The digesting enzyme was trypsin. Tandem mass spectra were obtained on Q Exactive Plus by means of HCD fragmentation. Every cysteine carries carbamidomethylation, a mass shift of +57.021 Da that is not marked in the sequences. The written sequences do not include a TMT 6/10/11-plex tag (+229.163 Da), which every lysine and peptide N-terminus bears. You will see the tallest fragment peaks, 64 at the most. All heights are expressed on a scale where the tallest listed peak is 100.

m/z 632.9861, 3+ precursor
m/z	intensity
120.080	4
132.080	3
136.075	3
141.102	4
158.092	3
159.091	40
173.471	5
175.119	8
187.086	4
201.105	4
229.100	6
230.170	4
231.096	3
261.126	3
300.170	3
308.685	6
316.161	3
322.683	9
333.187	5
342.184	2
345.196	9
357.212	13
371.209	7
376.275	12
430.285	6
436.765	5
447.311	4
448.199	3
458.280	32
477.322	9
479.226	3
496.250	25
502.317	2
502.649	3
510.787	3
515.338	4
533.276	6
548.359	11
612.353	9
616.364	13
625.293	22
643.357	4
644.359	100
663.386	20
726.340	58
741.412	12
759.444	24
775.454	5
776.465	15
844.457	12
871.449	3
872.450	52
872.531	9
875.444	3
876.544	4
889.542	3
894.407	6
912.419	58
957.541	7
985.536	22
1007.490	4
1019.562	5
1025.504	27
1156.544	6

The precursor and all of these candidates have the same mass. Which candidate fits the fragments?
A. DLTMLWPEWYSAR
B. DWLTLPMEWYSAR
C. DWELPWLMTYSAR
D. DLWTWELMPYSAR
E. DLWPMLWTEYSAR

Candidate E.

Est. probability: 99%
What each peak is: 136.08 (Imm-Y) | 158.09 (y1-NH3) | 159.09 (Imm-W) | 175.12 (y1) | 201.11 (PM-CO internal) | 229.10 (PM internal) | 230.17 (tag ion) | 231.10 (TE internal) | 300.17 (LW internal) | 316.16 (y3-NH3) | 333.19 (y3) | 342.18 (PML internal) | 345.20 (b1) | 430.29 (a2) | 448.20 (y7-NH3++) | 458.28 (b2) | 479.23 (y4-NH3) | 496.25 (y4) | 616.36 (a3) | 625.29 (y5) | 644.36 (b3) | 726.34 (y6) | 741.41 (b4) | 844.46 (a5) | 872.45 (b5) | 894.41 (y7-H2O) | 912.42 (y7) | 957.54 (a6) | 985.54 (b6) | 1007.49 (y8-H2O) | 1025.50 (y8) | 1156.54 (y9)
Likely co-fragmented peptide: TSDLILM(ox)VLDATK, charge 3, m/z 632.03; its peaks: 376.28 (y1) | 477.32 (y2) | 533.28 (b3) | 548.36 (y3) | 663.39 (y4) | 759.44 (b5) | 776.47 (y5) | 872.53 (b6) | 1019.56 (b7)